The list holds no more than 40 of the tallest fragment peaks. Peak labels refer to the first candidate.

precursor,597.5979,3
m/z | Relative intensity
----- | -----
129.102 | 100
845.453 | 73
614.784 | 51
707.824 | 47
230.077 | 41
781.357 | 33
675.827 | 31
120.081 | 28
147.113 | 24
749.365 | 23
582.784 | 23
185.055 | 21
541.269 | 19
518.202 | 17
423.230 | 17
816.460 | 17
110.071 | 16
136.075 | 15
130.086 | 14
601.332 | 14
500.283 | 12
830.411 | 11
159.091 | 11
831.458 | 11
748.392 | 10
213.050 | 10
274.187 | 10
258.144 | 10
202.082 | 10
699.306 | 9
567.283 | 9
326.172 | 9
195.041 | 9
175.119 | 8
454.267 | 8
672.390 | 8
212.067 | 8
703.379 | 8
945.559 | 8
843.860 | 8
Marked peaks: 120.08 (imm. F), 129.10 (y1-H2O+), 130.09 (y1-NH3+), 136.08 (imm. Y), 147.11 (y1+), 159.09 (imm. W), 202.08 (a2+), 212.07 (b2-H2O+), 213.05 (b2-NH3+), 230.08 (b2+), 258.14 (y2-H2O+), 541.27 (y8++), 567.28 (y4+), 582.78 (y9-CH4SO++), 614.78 (y9++), 675.83 (y10-CH4SO++), 699.31 (y10-NH3++), 707.82 (y10++), 781.36 (y11++)
Candidate peptides:
* DNFWM[Oxidation]TRQEYQEK (very strong)
Chemical formula: C78H111N21O26S | Precursor error: -0.6 ppm | Bonds covered: 6 of 12 | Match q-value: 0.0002 | Protein match: Actin-related protein 2 (ACTR2, P61160) | Taxon: Homo sapiens | Measured neutral mass: 1789.772 Da | Order not shown by the fragments: D1-N2, T6-E9, Y10-E12

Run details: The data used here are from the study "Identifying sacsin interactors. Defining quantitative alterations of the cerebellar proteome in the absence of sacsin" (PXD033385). Species listed for the study: Homo sapiens and Mus musculus. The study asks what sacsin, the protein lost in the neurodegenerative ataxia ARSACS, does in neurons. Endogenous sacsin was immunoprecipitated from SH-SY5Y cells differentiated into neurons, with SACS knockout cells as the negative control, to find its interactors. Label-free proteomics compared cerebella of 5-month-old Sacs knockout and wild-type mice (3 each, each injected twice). Experimental condition: strain: C57BL/6; material: cerebellum; genotype: wild type; extract: whole tissue lysate (8 M urea); method: Orbitrap Exploris 480. The proteins were cleaved with trypsin. Acquired with HCD fragmentation.